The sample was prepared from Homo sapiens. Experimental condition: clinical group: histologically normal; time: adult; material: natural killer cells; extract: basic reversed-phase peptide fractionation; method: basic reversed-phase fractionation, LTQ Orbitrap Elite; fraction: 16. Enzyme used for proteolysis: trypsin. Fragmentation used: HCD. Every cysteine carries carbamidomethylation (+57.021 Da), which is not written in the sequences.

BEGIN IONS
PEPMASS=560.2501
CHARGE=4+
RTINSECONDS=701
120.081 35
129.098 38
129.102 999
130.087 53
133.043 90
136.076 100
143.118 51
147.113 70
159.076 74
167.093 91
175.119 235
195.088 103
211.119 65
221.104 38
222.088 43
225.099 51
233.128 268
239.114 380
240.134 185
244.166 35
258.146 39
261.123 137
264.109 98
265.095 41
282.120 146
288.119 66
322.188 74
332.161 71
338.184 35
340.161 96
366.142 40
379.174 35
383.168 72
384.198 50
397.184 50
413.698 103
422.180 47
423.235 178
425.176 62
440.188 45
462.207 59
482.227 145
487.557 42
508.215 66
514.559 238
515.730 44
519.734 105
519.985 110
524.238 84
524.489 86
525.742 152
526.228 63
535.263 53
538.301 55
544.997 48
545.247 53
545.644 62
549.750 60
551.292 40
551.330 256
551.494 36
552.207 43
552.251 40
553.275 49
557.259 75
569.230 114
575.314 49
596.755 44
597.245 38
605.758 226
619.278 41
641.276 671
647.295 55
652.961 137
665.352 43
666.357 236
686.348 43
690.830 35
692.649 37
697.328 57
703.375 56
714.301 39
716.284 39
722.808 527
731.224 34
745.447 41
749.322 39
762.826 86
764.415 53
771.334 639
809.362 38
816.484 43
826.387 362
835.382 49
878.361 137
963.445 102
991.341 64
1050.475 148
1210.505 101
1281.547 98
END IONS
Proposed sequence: [+43.0058]-THTGEKPYACSHCDKTFR
Probability correct: 99%
Modified residues: carbamylation on the N-terminus
Calculated monoisotopic mass: 2236.9742 Da
Cleavages seen: 17 of 17
Source protein: Transcriptional repressor CTCF (CTCF, P49711)
Residues: 516-533
Species: Homo sapiens
Stretches of unproven order: none
What each peak is:
immonium F 120.081
immonium C(cam) 133.043
immonium Y 136.076
TG internal 159.076
y1 175.119
HT-28 internal 211.119
HT-18 internal 221.104
SH internal 225.099
PY-28 internal 233.128
HT internal 239.114
EK-18 internal 240.134
EK internal 258.146
PY internal 261.123
b2-18 264.109
b2 282.120
TGE internal 288.119
y2 322.188
PYA internal 332.161
b6-18^2+ 340.161
b3 383.168
y6^2+ 413.698
b4-18 422.180
y3 423.235
HTGE internal 425.176
b4 440.188
y7^2+ 482.227
y12^3+ 514.559
y17^4+ 524.238
y17^4+ isotope 524.489
y8^2+ 525.742
y4 551.330
y13^3+ 557.259
b5 569.230
y9-18^2+ 596.755
y9-17^2+ 597.245
y9^2+ 605.758
y15^3+ 619.278
y10^2+ 641.276
y16^3+ 652.961
y5 666.357
b6 697.328
y11-17^2+ 714.301
PYACSH internal 716.284
y11^2+ 722.808
y12-17^2+ 762.826
y12^2+ 771.334
y6-17 809.362
y6 826.387
y13^2+ 835.382
y7 963.445
y8 1050.475
y9 1210.505
y10 1281.547